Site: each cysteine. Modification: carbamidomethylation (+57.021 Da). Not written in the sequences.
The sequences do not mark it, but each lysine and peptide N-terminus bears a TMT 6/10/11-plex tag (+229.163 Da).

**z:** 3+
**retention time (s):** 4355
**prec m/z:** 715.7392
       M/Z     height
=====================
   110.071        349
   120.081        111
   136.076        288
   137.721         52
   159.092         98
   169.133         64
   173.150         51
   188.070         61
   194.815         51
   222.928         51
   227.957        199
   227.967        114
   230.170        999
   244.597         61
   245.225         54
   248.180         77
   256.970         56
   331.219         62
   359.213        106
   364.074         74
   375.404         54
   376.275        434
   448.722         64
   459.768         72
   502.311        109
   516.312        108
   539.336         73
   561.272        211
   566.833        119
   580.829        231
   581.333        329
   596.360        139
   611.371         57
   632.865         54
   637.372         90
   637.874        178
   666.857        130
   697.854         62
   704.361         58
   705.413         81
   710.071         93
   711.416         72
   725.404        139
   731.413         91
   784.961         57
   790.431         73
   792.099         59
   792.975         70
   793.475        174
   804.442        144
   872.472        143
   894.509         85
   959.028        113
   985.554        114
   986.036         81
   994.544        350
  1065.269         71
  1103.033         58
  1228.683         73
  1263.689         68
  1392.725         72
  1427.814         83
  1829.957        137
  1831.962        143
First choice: ESDKLELFEGYK [secure]
Mods: only the fixed ones | Formula: C90[13C]12H160N17[15N]3O29 | Bonds covered: 10 of 11 | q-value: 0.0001 | Measured neutral mass: 2144.196 Da | Order taken from the database: S2-D3
Annotation:
120.081 Imm-F
136.076 Imm-Y
230.170 intact tag
331.219 a1
359.213 b1
376.275 y1
459.768 b4²⁺
516.312 b5²⁺
539.336 y2
561.272 b3
580.829 b6²⁺
581.333 b6²⁺ M+1
596.360 y3
637.372 b7²⁺
725.404 y4
792.975 y9²⁺
872.472 y5
985.554 y6

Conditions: Organism(s): Drosophila melanogaster. The sample: material: embryos; time: 18-24 h after egg laying; extract: anti-HA immunoprecipitation; mixed conditions: BRWD3-HA IP and Oregon-R control IP, 3 replicates each. Proteolysis was carried out with trypsin. Instrument: Orbitrap Fusion; fragmentation: HCD.